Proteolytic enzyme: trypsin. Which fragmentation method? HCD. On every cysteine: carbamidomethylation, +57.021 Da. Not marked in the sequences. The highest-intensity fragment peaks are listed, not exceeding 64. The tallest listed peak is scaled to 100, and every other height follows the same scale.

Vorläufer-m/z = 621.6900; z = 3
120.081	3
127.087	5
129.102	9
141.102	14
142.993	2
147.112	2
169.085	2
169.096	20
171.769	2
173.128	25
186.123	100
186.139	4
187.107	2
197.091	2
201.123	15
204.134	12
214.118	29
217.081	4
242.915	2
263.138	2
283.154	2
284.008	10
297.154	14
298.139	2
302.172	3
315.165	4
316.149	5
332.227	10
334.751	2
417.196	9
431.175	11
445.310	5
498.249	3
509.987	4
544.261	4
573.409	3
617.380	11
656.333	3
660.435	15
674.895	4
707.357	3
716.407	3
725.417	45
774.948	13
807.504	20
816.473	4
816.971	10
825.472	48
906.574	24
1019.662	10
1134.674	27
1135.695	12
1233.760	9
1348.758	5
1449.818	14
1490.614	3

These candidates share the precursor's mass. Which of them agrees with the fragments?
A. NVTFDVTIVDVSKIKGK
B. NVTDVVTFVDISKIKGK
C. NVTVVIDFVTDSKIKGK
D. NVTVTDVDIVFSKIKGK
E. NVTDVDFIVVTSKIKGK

D
Matched b and y ions by option: 10 for A, 11 for B, 12 for C, 20 for D and 10 for E.

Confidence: confident
Explained peaks:
| m/z | ion |
|---|---|
| 147.112 | y1 |
| 204.134 | y2 |
| 332.227 | y3 |
| 445.310 | y4 |
| 573.409 | y5 |
| 660.435 | y6 |
| 807.504 | y7 |
| 906.574 | y8 |
| 1019.662 | y9 |
| 1134.674 | y10 |
| 1233.760 | y11 |
| 617.380 | y11++ |
| 1348.758 | y12 |
| 674.895 | y12++ |
| 1449.818 | y13 |
| 725.417 | y13++ |
| 774.948 | y14++ |
| 825.472 | y15++ |
| 214.118 | b2 |
| 315.165 | b3 |
| 129.102 | y1-H2O |
| 187.107 | y2-NH3 |
| 716.407 | y13-H2O++ |
| 816.473 | y15-H2O++ |
| 816.971 | y15-NH3++ |
| 197.091 | b2-NH3 |
| 297.154 | b3-H2O |
| 298.139 | b3-NH3 |
| 498.249 | b5-NH3 |
| 186.123 | a2 |
| 173.128 | int(VT-CO) |
| 201.123 | int(VT) |
| 217.081 | int(TD) |
| 302.172 | int(TVT) |
| 316.149 | int(VTD) |
| 417.196 | int(TVTD) |
| 431.175 | int(TDVD) |
| 120.081 | Imm-F |